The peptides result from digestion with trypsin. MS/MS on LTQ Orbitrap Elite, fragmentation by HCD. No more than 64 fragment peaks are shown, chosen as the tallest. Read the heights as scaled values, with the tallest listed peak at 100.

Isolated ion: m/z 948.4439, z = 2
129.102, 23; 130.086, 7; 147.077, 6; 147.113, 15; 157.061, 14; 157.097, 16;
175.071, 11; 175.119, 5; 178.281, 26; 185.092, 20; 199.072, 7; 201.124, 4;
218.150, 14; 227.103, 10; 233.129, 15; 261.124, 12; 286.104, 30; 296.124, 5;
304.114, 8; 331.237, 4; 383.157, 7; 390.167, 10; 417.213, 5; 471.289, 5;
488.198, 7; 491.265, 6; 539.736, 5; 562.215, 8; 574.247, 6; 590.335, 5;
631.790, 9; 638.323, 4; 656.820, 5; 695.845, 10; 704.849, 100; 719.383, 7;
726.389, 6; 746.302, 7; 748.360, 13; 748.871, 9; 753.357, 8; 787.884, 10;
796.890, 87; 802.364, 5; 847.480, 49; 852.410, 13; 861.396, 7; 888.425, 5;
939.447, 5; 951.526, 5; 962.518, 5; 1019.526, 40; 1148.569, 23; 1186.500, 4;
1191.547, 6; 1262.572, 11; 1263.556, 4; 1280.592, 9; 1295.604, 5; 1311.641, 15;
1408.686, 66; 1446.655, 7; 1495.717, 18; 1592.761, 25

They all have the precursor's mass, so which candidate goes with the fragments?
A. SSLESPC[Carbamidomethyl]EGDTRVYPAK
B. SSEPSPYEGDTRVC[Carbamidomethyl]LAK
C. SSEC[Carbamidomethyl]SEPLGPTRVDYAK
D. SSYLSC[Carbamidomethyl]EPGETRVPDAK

The answer is B. Count of matched b and y ions: 5 for A, 19 for B, 7 for C and 4 for D.

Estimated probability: 99%
Annotated peaks: 129.102 [y1-H2O], 130.086 [y1-NH3], 147.077 [a2], 147.113 [y1], 157.061 [b2-H2O], 157.097 [internal PS-CO], 175.071 [b2], 185.092 [internal PS], 201.124 [y2-NH3], 218.150 [y2], 227.103 [internal EP], 233.129 [internal PY-CO], 261.124 [internal PY], 286.104 [b3-H2O], 304.114 [b3], 331.237 [y3], 383.157 [b4-H2O], 390.167 [internal PYE], 488.198 [b5], 491.265 [y4], 562.215 [internal PYEGD], 574.247 [internal PSPYE], 590.335 [y5], 695.845 [y12-H2O^2], 704.849 [y12^2], 748.360 [y13^2], 787.884 [y14-H2O^2], 796.890 [y14^2], 847.480 [y7], 852.410 [y15-H2O^2], 939.447 [precursor-H2O^2], 962.518 [y8], 1019.526 [y9], 1148.569 [y10], 1311.641 [y11], 1408.686 [y12], 1495.717 [y13], 1592.761 [y14]